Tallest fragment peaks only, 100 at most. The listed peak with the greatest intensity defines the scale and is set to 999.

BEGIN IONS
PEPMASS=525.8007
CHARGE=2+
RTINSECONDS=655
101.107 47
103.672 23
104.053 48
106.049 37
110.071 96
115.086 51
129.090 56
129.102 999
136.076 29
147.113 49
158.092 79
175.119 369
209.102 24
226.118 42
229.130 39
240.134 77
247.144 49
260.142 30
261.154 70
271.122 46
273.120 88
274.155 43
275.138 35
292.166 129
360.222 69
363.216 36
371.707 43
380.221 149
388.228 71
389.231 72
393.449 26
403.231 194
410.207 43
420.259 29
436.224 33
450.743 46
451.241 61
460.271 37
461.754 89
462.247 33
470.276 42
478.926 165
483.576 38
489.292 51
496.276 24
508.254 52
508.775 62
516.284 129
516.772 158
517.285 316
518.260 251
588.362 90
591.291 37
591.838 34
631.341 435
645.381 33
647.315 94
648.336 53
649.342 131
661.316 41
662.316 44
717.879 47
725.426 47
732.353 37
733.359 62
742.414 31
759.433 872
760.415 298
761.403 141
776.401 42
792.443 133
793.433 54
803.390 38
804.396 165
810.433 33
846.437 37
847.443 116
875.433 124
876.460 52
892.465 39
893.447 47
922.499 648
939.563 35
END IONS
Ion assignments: 175.119 [y1]; 403.231 [y3]; 518.260 [y4]; 631.341 [y5]; 759.433 [y6]; 380.221 [y6²⁺]; 922.499 [y7]; 461.754 [y7²⁺]; 292.166 [b2]; 420.259 [b3]; 158.092 [y1-NH3]; 742.414 [y6-NH3]; 371.707 [y6-NH3²⁺]; 274.155 [b2-H2O]; 275.138 [b2-NH3]; 101.107 [a1]; 517.285 [precursor-NH3²⁺]; 136.076 [imm(Y)]
Potential peptides:
* KYKLDVER (0.99)
Elemental formula: C47H79N13O14
Monoisotopic mass: 1049.5869 Da
Error: -0.1 ppm
Explained intensity: 42%
From protein: Efflux transporter, RND family, MFP subunit (Amuc_2041, B2UP80)
Location: 123-130
Protein's organism: Akkermansia muciniphila
Measured neutral mass: 1049.587 Da
Residues the ladder does not order: V6-E7

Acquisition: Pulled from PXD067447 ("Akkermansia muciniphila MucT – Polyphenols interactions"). Derived from Akkermansia muciniphila ATCC BAA-835. Sample conditions: strain: MucT (ATCC BAA-835); material: cells; medium: basal medium; treatment: vehicle control; time: 21 h. Enzymatic digestion was performed using trypsin. For these measurements the instrument was Orbitrap Exploris 480 and fragmentation was done by HCD.